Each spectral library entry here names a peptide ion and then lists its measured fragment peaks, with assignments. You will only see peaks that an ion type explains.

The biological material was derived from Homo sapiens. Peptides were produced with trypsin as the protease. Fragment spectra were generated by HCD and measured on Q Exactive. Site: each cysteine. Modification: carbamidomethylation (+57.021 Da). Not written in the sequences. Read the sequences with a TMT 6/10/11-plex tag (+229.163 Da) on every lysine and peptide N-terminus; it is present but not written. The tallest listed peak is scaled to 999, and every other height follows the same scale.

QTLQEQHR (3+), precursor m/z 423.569
101.071 : 389 <imm Q>
102.055 : 136 <imm E>
110.071 : 655 <imm H>
112.087 : 84 <imm R-NH3>
156.592 : 52 <y(2)^2>
158.092 : 126 <y(1)-NH3>
175.119 : 706 <y(1)>
212.109 : 41 <y(3)-NH3^2>
230.169 : 394 <intact tag>
266.124 : 42 <QH internal>
295.151 : 107 <y(2)-NH3>
312.177 : 234 <y(2)>
330.233 : 139 <a(1)>
340.166 : 48 <y(5)-H2O^2>
358.228 : 739 <b(1)>
431.281 : 225 <a(2)>
440.235 : 212 <y(3)>
441.265 : 179 <b(2)-H2O>
459.276 : 999 <b(2)>
544.365 : 69 <a(3)>
551.265 : 51 <y(4)-H2O>
552.252 : 47 <y(4)-NH3>
569.278 : 288 <y(4)>
572.359 : 184 <b(3)>
679.327 : 26 <y(5)-H2O>
680.310 : 207 <y(5)-NH3>
697.335 : 205 <y(5)>
700.418 : 53 <b(4)>
Probability correct: 99%

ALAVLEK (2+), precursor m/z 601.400
102.055 : 47 <imm E>
230.169 : 999 <intact tag>
273.211 : 239 <a(1)>
284.195 : 21 <LAV internal>
301.206 : 554 <b(1)>
376.275 : 596 <y(1)>
386.295 : 119 <a(2)>
414.290 : 451 <b(2)>
457.334 : 88 <a(3)>
485.328 : 734 <b(3)>
487.307 : 21 <y(2)-H2O>
505.318 : 309 <y(2)>
556.402 : 86 <a(4)>
584.397 : 547 <b(4)>
618.401 : 355 <y(3)>
697.480 : 220 <b(5)>
717.469 : 250 <y(4)>
788.507 : 300 <y(5)>
826.520 : 174 <b(6)>
901.590 : 212 <y(6)>
Probability correct: 99%

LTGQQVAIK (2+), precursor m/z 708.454
101.071 : 76 <imm Q>
230.169 : 999 <intact tag>
315.259 : 167 <a(1)>
343.254 : 203 <b(1)>
376.276 : 464 <y(1)>
415.194 : 33 <TGQQ internal>
444.303 : 93 <b(2)>
489.360 : 210 <y(2)>
501.324 : 66 <b(3)>
560.397 : 267 <y(3)>
601.388 : 64 <a(4)>
629.384 : 138 <b(4)>
659.467 : 126 <y(4)>
699.444 : 21 <parent-H2O^2>
699.945 : 68 <parent-NH3^2>
729.446 : 85 <a(5)>
757.440 : 269 <b(5)>
787.523 : 73 <y(5)>
828.512 : 52 <a(6)>
856.509 : 238 <b(6)>
927.545 : 258 <b(7)>
972.605 : 106 <y(7)>
1040.629 : 99 <b(8)>
1073.652 : 155 <y(8)>
Probability correct: 99%

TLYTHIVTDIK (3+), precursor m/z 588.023
110.071 : 999 <imm H>
136.075 : 63 <imm Y>
201.123 : 12 <VT internal>
223.154 : 23 <HI-CO internal>
230.169 : 183 <intact tag>
251.149 : 13 <HI internal>
331.216 : 38 <b(1)>
376.275 : 214 <y(1)>
414.233 : 77 <b(5)-H2O^2>
416.306 : 14 <a(2)>
423.238 : 189 <b(5)^2>
444.301 : 90 <b(2)>
479.781 : 23 <b(6)^2>
489.359 : 228 <y(2)>
579.369 : 29 <a(3)>
604.386 : 78 <y(3)>
607.364 : 195 <b(3)>
680.416 : 45 <a(4)>
687.421 : 10 <y(4)-H2O>
690.400 : 139 <b(4)-H2O>
705.433 : 203 <y(4)>
708.411 : 448 <b(4)>
804.501 : 172 <y(5)>
817.474 : 34 <a(5)>
827.459 : 11 <b(5)-H2O>
845.470 : 76 <b(5)>
917.585 : 36 <y(6)>
Probability correct: 99%

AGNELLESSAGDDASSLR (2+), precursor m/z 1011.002
112.087 : 49 <imm R-NH3>
158.092 : 89 <y(1)-NH3>
175.118 : 449 <y(1)>
230.169 : 484 <intact tag>
271.176 : 66 <y(2)-NH3>
273.211 : 131 <a(1)>
288.201 : 63 <y(2)>
301.206 : 197 <b(1)>
358.207 : 50 <y(3)-NH3>
358.229 : 87 <b(2)>
359.119 : 36 <AGDD internal>
375.234 : 47 <y(3)>
444.276 : 70 <a(3)>
445.238 : 55 <y(4)-NH3>
462.265 : 59 <y(4)>
472.271 : 180 <b(3)>
515.291 : 67 <y(5)-H2O>
533.303 : 999 <y(5)>
573.318 : 247 <a(4)>
601.313 : 581 <b(4)>
630.319 : 41 <y(6)-H2O>
631.306 : 45 <y(6)-NH3>
648.329 : 596 <y(6)>
686.402 : 181 <a(5)>
714.397 : 485 <b(5)>
763.355 : 35 <y(7)>
799.484 : 57 <a(6)>
820.378 : 86 <y(8)>
827.479 : 293 <b(6)>
891.415 : 84 <y(9)>
928.530 : 48 <a(7)>
956.523 : 312 <b(7)>
978.445 : 121 <y(10)>
1001.995 : 171 <parent-H2O^2>
1043.553 : 109 <b(8)>
1065.478 : 308 <y(11)>
1112.573 : 53 <b(9)-H2O>
1130.586 : 82 <b(9)>
1194.519 : 148 <y(12)>
1201.616 : 55 <b(10)>
1307.602 : 195 <y(13)>
1373.674 : 123 <b(12)>
1420.687 : 167 <y(14)>
1488.699 : 144 <b(13)>
1531.711 : 40 <y(15)-H2O>
1549.730 : 51 <y(15)>
1646.752 : 35 <b(15)>
1663.769 : 32 <y(16)>
1720.795 : 148 <y(17)>
Probability correct: 99%